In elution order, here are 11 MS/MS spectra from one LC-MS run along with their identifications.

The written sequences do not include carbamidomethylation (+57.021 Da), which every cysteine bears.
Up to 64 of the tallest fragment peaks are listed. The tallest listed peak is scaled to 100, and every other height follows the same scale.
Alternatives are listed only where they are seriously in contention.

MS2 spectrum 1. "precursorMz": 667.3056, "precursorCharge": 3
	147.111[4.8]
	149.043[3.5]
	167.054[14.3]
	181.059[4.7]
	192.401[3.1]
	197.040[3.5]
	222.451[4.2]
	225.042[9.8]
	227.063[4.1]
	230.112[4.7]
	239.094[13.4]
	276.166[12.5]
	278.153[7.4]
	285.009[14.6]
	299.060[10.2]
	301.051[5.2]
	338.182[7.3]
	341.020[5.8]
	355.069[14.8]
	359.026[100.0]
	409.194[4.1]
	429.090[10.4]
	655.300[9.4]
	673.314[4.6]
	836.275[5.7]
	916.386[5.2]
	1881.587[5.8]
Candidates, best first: {"EDTQKAPGKETGADYMMK": "high, 90%"}
Molecular formula: C83H134N22O31S2
Taxon: Nitrospira moscoviensis
Observed mass: 1998.895 Da
Peak assignments:
147.111	y1
227.063	b2-H2O
278.153	y2
409.194	y3
655.300	b6-H2O
673.314	b6
916.386	y8

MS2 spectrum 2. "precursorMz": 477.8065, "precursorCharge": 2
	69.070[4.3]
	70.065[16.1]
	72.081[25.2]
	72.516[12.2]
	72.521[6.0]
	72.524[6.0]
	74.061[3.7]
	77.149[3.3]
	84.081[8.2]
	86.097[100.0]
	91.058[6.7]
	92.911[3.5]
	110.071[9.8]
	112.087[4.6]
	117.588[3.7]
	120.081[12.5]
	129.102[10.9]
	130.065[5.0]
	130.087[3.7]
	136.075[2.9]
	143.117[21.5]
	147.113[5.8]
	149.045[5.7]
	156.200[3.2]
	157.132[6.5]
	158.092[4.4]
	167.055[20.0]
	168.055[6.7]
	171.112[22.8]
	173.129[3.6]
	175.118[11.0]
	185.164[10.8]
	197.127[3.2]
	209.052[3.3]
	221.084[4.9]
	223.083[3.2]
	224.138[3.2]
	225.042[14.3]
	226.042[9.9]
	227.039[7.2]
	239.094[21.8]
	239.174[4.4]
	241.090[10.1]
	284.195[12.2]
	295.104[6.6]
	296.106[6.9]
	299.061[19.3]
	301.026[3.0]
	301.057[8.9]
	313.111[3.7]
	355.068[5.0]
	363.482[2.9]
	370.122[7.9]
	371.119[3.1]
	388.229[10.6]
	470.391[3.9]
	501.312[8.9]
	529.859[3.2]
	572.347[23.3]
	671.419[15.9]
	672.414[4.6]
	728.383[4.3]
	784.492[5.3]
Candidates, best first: {"AVIVAIGVGR": "very high, 99%"}
Molecular formula: C43H79N13O11
Taxon: Nitrospira moscoviensis
Observed mass: 953.598 Da
Peak assignments:
72.081	imm. V
86.097	imm. L/I
112.087	imm. R-NH3
143.117	a2
158.092	y1-NH3
171.112	b2
175.118	y1
284.195	b3
388.229	y4
501.312	y5
572.347	y6
671.419	y7
784.492	y8

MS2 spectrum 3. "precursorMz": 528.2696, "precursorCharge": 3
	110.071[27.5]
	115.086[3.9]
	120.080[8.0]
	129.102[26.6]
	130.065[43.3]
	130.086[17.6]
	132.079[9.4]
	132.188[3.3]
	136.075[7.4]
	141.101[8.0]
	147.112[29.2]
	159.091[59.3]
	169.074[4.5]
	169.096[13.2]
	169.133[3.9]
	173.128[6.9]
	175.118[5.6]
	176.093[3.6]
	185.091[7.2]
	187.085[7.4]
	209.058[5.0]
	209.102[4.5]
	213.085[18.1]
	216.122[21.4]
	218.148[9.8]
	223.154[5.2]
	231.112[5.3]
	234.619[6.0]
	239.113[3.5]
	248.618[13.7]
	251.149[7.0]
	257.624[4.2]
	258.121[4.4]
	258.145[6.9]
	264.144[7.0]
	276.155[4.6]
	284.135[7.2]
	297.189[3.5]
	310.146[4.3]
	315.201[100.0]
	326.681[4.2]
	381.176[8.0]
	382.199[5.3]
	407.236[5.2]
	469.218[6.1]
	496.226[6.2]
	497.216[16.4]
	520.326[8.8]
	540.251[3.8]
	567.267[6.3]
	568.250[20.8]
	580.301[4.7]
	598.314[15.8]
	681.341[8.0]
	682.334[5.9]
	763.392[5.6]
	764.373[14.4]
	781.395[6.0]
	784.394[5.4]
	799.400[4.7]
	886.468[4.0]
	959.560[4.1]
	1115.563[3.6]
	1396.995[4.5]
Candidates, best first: {"QFTHALTWAPDPAK": "very high, 99%"}
Molecular formula: C74H107N19O20
Taxon: Nitrospira moscoviensis
Observed mass: 1581.787 Da
Peak assignments:
110.071	imm. H
120.080	imm. F
129.102	y1-H2O
130.086	y1-NH3
141.101	int. AP-CO
147.112	y1
159.091	imm. W
169.096	int. AP
185.091	int. PD-CO
209.102	int. HA
213.085	int. PD
218.148	y2
239.113	int. TH
248.618	b4-H2O^2+
257.624	b4^2+
258.121	b2-H2O
264.144	y5^2+
284.135	b5-H2O^2+
297.189	y3-H2O
315.201	y3
381.176	int. APDP
496.226	b4-H2O
497.216	b4-NH3
567.267	b5-H2O
568.250	b5-NH3
580.301	y6-H2O
598.314	y6
681.341	b6-NH3
781.395	b7-H2O
784.394	y7
799.400	b7

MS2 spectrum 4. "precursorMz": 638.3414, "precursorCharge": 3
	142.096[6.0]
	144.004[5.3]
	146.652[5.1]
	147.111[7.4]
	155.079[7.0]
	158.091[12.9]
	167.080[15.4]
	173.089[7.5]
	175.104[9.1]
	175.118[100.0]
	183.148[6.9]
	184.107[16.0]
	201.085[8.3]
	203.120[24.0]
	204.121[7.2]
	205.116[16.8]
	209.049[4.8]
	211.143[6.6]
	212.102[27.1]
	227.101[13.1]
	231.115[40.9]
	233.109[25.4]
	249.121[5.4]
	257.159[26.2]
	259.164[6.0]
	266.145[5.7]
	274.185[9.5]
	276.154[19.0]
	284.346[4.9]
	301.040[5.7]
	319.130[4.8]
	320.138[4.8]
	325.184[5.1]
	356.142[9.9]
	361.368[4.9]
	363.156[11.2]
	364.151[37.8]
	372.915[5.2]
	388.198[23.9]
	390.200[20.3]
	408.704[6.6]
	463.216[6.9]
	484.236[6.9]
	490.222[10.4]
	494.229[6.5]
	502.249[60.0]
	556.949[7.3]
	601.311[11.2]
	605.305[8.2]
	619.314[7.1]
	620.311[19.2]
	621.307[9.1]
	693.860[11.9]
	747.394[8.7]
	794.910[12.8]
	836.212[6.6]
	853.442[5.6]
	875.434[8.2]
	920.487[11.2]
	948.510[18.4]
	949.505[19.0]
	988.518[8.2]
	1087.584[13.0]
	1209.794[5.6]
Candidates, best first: {"LPNPGEAHINGVIVPEEK": "high, 90%"}
Molecular formula: C85H137N23O27
Taxon: Nitrospira moscoviensis
Observed mass: 1912.002 Da
Peak assignments:
147.111	y1
183.148	a2
211.143	b2
276.154	y2
325.184	b3
408.704	b8^2+
484.236	y4-H2O
502.249	y4
601.311	y5
794.910	y15^2+
875.434	b17-NH3^2+

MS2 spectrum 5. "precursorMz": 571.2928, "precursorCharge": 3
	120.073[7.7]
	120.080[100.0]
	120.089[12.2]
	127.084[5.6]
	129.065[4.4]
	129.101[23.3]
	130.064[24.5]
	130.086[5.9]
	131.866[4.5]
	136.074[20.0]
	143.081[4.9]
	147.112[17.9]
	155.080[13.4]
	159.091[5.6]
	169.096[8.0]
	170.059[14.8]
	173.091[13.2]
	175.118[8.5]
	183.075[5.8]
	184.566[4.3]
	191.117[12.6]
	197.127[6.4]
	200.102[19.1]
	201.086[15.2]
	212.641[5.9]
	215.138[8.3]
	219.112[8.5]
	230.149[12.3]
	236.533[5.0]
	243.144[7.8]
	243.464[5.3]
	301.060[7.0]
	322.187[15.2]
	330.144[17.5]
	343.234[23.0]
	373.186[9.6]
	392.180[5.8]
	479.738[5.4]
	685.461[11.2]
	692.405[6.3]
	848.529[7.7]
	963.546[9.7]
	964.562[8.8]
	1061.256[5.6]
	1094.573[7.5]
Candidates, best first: {"EAFAAGAMDYITKPVK": "high, 90%"}
Molecular formula: C78H122N18O23S
Taxon: Nitrospira moscoviensis
Observed mass: 1710.857 Da
Peak assignments:
120.080	imm. F
129.065	int. AG
129.101	y1-H2O
130.086	y1-NH3
136.074	imm. Y
143.081	int. AA
147.112	y1
173.091	a2
183.075	b2-H2O
191.117	int. AF-CO
197.127	int. PV
200.102	int. AAG
201.086	b2
215.138	int. IT
219.112	int. AF
230.149	int. TK
330.144	b3-H2O
343.234	y3
392.180	int. DYI
685.461	y6
848.529	y7
963.546	y8
1094.573	y9

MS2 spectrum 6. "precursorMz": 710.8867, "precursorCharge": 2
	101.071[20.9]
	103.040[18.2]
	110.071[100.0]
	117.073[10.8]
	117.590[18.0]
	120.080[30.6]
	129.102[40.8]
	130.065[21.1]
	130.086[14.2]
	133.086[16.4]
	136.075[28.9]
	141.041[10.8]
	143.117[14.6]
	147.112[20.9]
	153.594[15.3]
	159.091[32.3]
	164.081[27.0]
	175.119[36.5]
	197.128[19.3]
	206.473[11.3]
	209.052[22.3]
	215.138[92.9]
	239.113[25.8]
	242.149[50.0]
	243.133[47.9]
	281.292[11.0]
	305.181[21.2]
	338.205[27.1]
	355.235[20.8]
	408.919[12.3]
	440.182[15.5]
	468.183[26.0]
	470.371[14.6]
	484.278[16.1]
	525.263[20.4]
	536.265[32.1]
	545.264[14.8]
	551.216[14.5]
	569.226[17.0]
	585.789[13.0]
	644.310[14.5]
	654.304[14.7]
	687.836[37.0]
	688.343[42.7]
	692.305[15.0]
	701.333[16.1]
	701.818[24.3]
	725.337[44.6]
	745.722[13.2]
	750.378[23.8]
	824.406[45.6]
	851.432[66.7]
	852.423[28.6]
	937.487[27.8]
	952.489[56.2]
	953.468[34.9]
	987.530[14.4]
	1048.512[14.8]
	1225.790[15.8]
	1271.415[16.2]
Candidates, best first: {"EILQLVAEGYSAK": "very high, 99%"}
Molecular formula: C64H105N15O21
Taxon: Nitrospira moscoviensis
Observed mass: 1419.759 Da
Peak assignments:
101.071	imm. Q
129.102	y1-H2O
130.086	y1-NH3
136.075	imm. Y
147.112	y1
215.138	a2
243.133	b2
305.181	y3
338.205	b3-H2O
484.278	b4
525.263	y5
654.304	y6
725.337	y7
824.406	y8
937.487	y9
1048.512	y10-NH3

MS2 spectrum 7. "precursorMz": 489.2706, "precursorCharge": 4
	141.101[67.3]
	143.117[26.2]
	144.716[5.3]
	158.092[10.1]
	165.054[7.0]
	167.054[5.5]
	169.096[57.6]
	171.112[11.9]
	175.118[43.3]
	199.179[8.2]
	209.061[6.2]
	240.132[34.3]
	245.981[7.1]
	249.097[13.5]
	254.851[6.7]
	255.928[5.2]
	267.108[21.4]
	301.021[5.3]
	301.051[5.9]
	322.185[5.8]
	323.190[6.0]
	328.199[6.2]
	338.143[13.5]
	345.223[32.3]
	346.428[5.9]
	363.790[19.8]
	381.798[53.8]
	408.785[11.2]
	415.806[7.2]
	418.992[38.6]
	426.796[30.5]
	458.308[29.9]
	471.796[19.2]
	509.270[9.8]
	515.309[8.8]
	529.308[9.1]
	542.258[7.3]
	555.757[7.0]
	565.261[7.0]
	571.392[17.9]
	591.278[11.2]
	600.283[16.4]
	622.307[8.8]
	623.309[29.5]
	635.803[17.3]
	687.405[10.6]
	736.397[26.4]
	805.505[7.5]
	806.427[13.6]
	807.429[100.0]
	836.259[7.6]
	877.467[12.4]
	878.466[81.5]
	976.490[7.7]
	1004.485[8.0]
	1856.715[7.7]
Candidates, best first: {"EHAFQDRPFAALLLGLR": "very high, 99%"}
Molecular formula: C90H140N26O23
Taxon: Nitrospira moscoviensis
Observed mass: 1953.053 Da
Peak assignments:
158.092	y1-NH3
175.118	y1
249.097	b2-H2O
267.108	b2
328.199	y3-NH3
338.143	b3
345.223	y3
458.308	y4
555.757	b9-H2O^2+
571.392	y5
591.278	b10-H2O^2+
600.283	b10^2+
635.803	b11^2+

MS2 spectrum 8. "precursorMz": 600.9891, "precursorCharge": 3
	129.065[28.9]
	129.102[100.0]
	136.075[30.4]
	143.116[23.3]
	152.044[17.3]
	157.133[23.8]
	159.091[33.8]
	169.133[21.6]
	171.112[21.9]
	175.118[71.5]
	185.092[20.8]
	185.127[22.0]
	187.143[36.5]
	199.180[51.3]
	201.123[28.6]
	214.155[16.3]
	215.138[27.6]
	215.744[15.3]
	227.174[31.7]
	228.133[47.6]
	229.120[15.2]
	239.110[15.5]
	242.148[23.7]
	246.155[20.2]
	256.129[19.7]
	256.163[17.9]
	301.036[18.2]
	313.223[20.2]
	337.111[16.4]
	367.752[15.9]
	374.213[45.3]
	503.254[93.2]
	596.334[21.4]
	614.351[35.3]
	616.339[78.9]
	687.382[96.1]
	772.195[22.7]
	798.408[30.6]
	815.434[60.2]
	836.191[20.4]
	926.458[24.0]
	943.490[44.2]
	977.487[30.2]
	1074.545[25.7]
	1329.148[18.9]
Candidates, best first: {"IGGITTALMQQALEQAR": "very high, 99%"}
Molecular formula: C76H133N23O25S
Taxon: Nitrospira moscoviensis
Observed mass: 1799.945 Da
Peak assignments:
143.116	a2
157.133	int. AL-CO
171.112	b2
175.118	y1
185.127	int. AL
187.143	int. IT-CO
215.138	int. IT
228.133	b3
246.155	y2
374.213	y3
503.254	y4
596.334	b7-H2O
614.351	b7
616.339	y5
687.382	y6
798.408	y7-NH3
815.434	y7
926.458	y8-NH3
943.490	y8

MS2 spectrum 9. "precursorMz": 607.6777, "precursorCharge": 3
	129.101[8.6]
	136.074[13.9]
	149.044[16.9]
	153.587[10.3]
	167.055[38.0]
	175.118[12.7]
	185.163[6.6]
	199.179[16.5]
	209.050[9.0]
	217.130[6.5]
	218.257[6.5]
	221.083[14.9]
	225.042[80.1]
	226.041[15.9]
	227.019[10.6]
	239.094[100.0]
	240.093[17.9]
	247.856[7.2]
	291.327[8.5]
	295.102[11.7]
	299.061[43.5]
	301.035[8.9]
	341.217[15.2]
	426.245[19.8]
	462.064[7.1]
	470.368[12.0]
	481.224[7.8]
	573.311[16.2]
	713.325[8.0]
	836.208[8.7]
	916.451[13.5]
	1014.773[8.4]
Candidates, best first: {"VIQVIGPVVDVEFPPGR": "high, 90%"}
Molecular formula: C85H137N21O23
Taxon: Nitrospira moscoviensis
Observed mass: 1820.011 Da
Peak assignments:
175.118	y1
185.163	a2
341.217	b3
426.245	y4
573.311	y5
916.451	y8

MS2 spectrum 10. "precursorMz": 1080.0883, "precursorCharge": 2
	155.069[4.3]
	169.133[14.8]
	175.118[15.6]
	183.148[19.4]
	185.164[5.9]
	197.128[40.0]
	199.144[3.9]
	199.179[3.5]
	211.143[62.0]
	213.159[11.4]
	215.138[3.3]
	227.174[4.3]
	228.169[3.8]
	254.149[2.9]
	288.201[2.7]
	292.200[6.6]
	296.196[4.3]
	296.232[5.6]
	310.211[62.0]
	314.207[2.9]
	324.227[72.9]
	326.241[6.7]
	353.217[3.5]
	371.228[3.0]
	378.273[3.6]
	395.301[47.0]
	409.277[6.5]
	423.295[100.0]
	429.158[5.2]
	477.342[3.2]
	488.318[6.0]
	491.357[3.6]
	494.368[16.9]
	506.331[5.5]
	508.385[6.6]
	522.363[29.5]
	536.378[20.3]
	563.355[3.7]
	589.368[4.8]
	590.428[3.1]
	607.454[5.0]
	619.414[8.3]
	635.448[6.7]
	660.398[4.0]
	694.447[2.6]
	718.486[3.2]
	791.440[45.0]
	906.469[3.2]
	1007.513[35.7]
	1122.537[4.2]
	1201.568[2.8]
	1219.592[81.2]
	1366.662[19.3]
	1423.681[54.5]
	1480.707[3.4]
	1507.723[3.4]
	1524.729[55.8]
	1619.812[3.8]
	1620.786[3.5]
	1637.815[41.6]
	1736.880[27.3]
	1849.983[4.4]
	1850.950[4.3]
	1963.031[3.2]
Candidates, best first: {"VPLIVLTGFPDTDMATSLLR": "very high, 99%"}
Molecular formula: C98H163N23O29S
Taxon: Nitrospira moscoviensis
Observed mass: 2158.162 Da
Peak assignments:
169.133	a2
175.118	y1
183.148	int. PL-CO
185.164	int. IV-CO
197.128	b2
199.179	int. LI-CO
211.143	int. PL
213.159	int. IV
215.138	int. LT
227.174	int. LI
288.201	y2
292.200	b3-H2O
296.196	int. VLT-H2O
310.211	b3
314.207	int. VLT
324.227	int. PLI
326.241	int. LIV
371.228	int. VLTG
395.301	a4
423.295	b4
429.158	int. PDTD
488.318	y4
494.368	a5
522.363	b5
536.378	int. PLIVL
589.368	y5
607.454	a6
635.448	b6
660.398	y6
718.486	b7-H2O
791.440	y7
906.469	y8
1007.513	y9
1122.537	y10
1219.592	y11
1366.662	y12
1423.681	y13
1524.729	y14
1619.812	y15-H2O
1620.786	y15-NH3
1637.815	y15
1736.880	y16

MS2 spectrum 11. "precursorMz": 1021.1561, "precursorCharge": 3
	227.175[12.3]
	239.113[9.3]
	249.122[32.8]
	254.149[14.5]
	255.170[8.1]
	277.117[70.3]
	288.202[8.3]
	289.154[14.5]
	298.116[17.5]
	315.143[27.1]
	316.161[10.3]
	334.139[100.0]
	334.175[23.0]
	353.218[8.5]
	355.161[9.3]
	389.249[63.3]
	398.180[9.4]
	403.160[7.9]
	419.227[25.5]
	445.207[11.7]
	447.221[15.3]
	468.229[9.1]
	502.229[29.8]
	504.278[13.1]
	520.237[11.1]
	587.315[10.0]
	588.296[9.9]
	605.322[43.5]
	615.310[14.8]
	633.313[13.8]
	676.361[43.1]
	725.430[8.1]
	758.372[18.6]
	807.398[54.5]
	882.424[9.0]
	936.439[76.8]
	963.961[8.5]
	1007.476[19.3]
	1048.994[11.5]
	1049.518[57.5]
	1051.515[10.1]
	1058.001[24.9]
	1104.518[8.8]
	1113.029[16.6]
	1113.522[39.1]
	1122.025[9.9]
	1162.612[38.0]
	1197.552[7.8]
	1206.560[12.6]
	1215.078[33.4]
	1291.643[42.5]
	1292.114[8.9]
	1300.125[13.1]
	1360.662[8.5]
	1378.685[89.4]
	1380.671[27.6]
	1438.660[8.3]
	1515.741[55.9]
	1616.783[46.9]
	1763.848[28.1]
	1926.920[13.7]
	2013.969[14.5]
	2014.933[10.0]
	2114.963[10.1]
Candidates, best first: {"SVFEGLWQTSYFTHSELIEMATDTLR": "very high, 99%"}
Molecular formula: C138H205N33O44S
Taxon: Nitrospira moscoviensis
Observed mass: 3060.446 Da
Peak assignments:
227.175	int. LI
239.113	int. TH
249.122	int. FT
277.117	int. FE
288.202	y2
315.143	int. WQ
316.161	b3-H2O
334.139	int. FEG
334.175	b3
389.249	y3
445.207	b4-H2O
447.221	int. FEGL
502.229	b5-H2O
504.278	y4
520.237	b5
587.315	y5-H2O
588.296	y5-NH3
605.322	y5
615.310	b6-H2O
633.313	b6
676.361	y6
758.372	y13^2+
807.398	y7
882.424	y15^2+
936.439	y8
963.961	y16^2+
1007.476	y17^2+
1048.994	y18-H2O^2+
1049.518	y9
1058.001	y18^2+
1113.029	y19-H2O^2+
1113.522	y19-NH3^2+
1122.025	y19^2+
1162.612	y10
1206.560	y20-NH3^2+
1215.078	y20^2+
1291.643	y11
1300.125	y22^2+
1360.662	y12-H2O
1378.685	y12
1515.741	y13
1616.783	y14
1763.848	y15
1926.920	y16
2013.969	y17
2114.963	y18

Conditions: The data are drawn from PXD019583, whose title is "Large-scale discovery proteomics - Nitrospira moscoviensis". The sample is from Nitrospira moscoviensis. Experimental condition: run type: fraction series; strain: M-1; genome: NZ_CP011801.1; material: cells; medium: NOB mineral salts medium with nitrite; setting: membrane bioreactor, steady state; extract: soluble protein fraction, high pH reversed-phase fractionated; fraction: high pH fraction 8. The proteins underwent trypsin digestion. Run on Q Exactive.